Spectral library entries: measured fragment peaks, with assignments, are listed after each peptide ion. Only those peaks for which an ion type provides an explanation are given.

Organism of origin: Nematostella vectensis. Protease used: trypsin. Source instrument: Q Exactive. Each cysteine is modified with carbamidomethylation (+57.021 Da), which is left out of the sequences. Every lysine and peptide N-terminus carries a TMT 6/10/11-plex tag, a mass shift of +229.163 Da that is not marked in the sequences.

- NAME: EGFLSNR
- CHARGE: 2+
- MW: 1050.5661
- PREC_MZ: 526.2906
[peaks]
175.118: 100 (y1+)
563.300: 78 (b3+)
230.169: 76 (intact tag)
693.365: 47 (y6+)
676.384: 43 (b4+)
289.160: 31 (y2+)
158.092: 30 (y1-NH3+)
112.087: 29 (imm(R-NH3))
763.415: 28 (b5+)
272.134: 24 (y2-NH3+)
535.305: 23 (a3+)
416.233: 21 (b2+)
331.216: 18 (a1+)
120.080: 16 (imm(F))
648.390: 14 (a4+)
745.406: 12 (b5-H2O+)
359.166: 9 (y3-NH3+)
376.192: 8 (y3+)
202.081: 8 (internal SN)
//
Match confidence: confident, 99%

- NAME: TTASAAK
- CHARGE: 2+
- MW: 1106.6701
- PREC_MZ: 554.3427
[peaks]
230.169: 100 (intact tag)
376.275: 29 (y1+)
777.465: 25 (y6+)
545.336: 24 (p-H2O++)
331.217: 23 (b1+)
447.312: 21 (y2+)
605.379: 21 (y4+)
661.370: 17 (b5+)
676.417: 16 (y5+)
503.301: 15 (b3+)
732.406: 14 (b6+)
590.333: 13 (b4+)
303.221: 12 (a1+)
518.349: 12 (y3+)
432.264: 11 (b2+)
475.306: 4 (a3+)
404.269: 4 (a2+)
//
Match confidence: confident, 99%